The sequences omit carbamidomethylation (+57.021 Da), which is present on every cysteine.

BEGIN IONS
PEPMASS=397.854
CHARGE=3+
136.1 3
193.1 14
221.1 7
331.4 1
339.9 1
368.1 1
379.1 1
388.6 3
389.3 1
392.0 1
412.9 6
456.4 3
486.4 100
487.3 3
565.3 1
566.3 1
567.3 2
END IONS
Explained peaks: 412.9 is y_6^2+, 486.4 is y_7^2+ +F, 221.1 is b_2 +GY, 193.1 is a_2, 136.1 is imm(Y)
Candidate: GYFYYHVDK - 99%
Modified residues: none
Elemental formula: C59H74N12O15
Calculated monoisotopic mass: 1190.5397 Da
Backbone bonds with an ion: 2 of 8
Measured neutral mass: 1190.540 Da
Stretches of unproven order: G1-Y2, Y4-K9

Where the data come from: In terms of species, the sample is from Magallana gigas. Sample details: material: gill mitochondria; extract: phosphoprotein-enriched mitochondrial proteins. The digest was prepared with trypsin. Fragments were measured at unit resolution, so match them within 0.5 m/z.